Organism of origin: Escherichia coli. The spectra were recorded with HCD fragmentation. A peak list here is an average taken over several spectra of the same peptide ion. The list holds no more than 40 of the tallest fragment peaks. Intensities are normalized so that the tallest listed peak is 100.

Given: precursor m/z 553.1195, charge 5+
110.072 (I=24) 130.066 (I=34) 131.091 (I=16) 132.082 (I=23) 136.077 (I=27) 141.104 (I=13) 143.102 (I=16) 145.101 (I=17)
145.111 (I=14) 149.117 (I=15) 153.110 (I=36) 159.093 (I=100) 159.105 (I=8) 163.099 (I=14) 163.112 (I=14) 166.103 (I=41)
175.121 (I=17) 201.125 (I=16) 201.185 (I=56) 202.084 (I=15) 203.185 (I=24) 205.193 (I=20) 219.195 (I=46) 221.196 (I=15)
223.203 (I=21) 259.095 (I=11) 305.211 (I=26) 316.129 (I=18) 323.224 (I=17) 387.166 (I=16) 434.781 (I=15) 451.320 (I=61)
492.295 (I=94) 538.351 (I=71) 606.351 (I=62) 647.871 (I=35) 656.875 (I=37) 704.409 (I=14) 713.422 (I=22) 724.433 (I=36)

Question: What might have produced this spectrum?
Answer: (itraq8)-MK(itraq8)DIDTLISNNALWSK(itraq8)
Confidence: 99%

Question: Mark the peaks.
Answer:
imm. W 159.09
b3²⁺ 492.30
y2 538.35
b5²⁺ 606.35
y1 451.32
b6²⁺ 656.88
y3 724.43
b6-H2O²⁺ 647.87
cleaved tag 305.21
b7²⁺ 713.42
int. SNN 316.13
int. SNNA 387.17
int. IS 201.13
int. SN 202.08
b2²⁺ 434.78
b7-H2O²⁺ 704.41

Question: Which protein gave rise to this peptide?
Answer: Carbonic anhydrase 2 (can, P61517), residues 1 to 16.

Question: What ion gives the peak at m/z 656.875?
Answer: The ion b6²⁺ gives the peak at m/z 656.875; it corresponds to the first 6 residues (MKDIDT), charge 2+.